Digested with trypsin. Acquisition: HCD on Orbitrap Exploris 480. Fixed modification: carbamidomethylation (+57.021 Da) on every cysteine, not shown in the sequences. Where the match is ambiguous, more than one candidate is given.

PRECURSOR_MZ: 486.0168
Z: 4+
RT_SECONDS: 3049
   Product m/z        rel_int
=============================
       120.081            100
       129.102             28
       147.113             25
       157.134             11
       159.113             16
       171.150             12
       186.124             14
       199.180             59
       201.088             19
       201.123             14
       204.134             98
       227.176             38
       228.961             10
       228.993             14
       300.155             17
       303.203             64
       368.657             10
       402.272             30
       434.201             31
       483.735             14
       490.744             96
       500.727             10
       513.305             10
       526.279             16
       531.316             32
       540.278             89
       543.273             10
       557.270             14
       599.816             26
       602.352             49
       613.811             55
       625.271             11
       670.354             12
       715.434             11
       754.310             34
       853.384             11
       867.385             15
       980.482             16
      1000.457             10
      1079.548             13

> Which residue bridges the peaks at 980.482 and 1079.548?
Here the gap is 99.066, a match for valine (V) with its residue mass of 99.068.

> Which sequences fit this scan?
ILEDTRHDVFLAEVVGK (prob. 99%)

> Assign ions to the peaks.
  147.113 y1
  204.134 y2
  303.203 y3
  402.272 y4
  531.316 y5
  602.352 y6
  715.434 y7
  227.176 b2
  980.482 b8
  490.744 b8++
  1079.548 b9
  540.278 b9++
  613.811 b10++
  670.354 b11++
  129.102 y1-H2O
  186.124 y2-H2O
  513.305 y5-H2O
  199.180 a2
  201.088 internal-AE
  300.155 internal-AEV
  120.081 Imm-F

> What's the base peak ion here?
The peak at m/z 120.081 is Imm-F: the immonium ion of phenylalanine.

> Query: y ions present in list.
y1, y2, y3, y4, y5, y6 and y7.

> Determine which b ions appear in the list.
b2, b8, b9, b10 and b11.